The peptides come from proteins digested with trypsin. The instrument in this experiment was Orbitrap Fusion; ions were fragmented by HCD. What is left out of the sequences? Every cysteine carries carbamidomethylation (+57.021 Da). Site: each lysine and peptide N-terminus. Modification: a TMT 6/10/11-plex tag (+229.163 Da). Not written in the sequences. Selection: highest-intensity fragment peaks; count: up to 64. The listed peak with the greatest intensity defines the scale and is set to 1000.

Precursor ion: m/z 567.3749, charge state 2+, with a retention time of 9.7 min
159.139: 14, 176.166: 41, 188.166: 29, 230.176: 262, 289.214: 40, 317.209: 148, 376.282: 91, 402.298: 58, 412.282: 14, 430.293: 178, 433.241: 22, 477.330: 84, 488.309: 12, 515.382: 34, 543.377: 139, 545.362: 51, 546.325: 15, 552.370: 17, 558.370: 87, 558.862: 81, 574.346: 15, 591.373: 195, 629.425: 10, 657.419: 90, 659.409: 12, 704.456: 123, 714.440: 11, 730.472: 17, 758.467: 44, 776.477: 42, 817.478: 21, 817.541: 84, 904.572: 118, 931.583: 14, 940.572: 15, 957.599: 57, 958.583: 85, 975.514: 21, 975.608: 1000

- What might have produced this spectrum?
  SIGSLAK
Estimated confidence: fairly high
Also possible: none

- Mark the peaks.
  289.214	a1
317.209	b1
376.282	y1
402.298	a2
412.282	b2-H2O
430.293	b2
543.377	y3-NH3
558.370	p-H2O 2+
558.862	p-NH3 2+
574.346	b4
629.425	y4-H2O
704.456	y5
730.472	a6
758.467	b6
817.541	y6

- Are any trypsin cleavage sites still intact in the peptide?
  Zero.

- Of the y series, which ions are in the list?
  y1, y5 and y6.

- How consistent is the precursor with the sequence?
  Against the calculated m/z of 567.3684, the error is +11.5 ppm.